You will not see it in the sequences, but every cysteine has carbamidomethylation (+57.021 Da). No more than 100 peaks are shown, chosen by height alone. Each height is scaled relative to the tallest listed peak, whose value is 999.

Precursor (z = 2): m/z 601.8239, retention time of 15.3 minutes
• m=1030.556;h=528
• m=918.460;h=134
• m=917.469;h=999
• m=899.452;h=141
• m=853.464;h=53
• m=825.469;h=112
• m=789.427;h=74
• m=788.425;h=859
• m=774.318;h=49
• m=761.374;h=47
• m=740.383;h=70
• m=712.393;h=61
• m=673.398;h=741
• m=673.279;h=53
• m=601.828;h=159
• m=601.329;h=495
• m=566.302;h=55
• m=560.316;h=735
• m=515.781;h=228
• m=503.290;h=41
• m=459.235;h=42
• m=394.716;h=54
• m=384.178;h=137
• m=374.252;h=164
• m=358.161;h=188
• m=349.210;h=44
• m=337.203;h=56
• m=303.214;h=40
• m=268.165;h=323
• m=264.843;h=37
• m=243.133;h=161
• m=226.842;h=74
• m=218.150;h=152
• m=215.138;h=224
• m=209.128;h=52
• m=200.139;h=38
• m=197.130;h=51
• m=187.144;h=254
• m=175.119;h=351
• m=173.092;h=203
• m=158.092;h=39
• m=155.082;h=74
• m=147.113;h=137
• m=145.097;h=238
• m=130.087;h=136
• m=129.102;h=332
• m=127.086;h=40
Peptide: ATLEDLGQ[+0.9840]AKR (confidence 99%)
Modifications: deamidation on Q8 | Monoisotopic mass: 1201.6303 Da | Precursor mass error: +2.5 ppm | Cleavages seen: 10 of 10 | Protein: Chaperonin GroEL (groEL, P0A6F7) | Protein's organism: Escherichia coli | Observed mass: 1201.633 Da | Residues whose order the peaks leave open: none
Marked peaks: {"145.097": "a2", "155.082": "b2-H2O", "158.092": "y1-NH3", "173.092": "b2", "175.119": "y1", "187.144": "internal TL-CO", "197.130": "internal TL-H2O", "200.139": "internal AK", "215.138": "internal TL", "243.133": "internal LE", "268.165": "b3-H2O", "303.214": "y2", "337.203": "y6^2", "358.161": "internal LED", "374.252": "y3", "394.716": "y7^2", "459.235": "y8^2", "503.290": "y4", "515.781": "y9^2", "560.316": "y5", "566.302": "y10^2", "673.398": "y6", "788.425": "y7", "789.427": "y7 13C", "899.452": "y8-H2O", "917.469": "y8", "1030.556": "y9"}

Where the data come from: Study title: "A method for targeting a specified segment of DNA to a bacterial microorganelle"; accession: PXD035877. Taxonomy: Escherichia coli. Recorded for this sample: strain: JW0336 (Keio collection, lacI deletion); material: affinity-purified Pdu microcompartments; treatment: L-arabinose induction; dose: 0.4% L-arabinose; time: 1 h induction; medium: M9 minimal medium with 0.2% glucose; extract: SDS-PAGE gel band tryptic digest; method: nanoLC C18, solariX XR FT-ICR, HCD MS/MS. Digest: trypsin. Ions fragmented via HCD.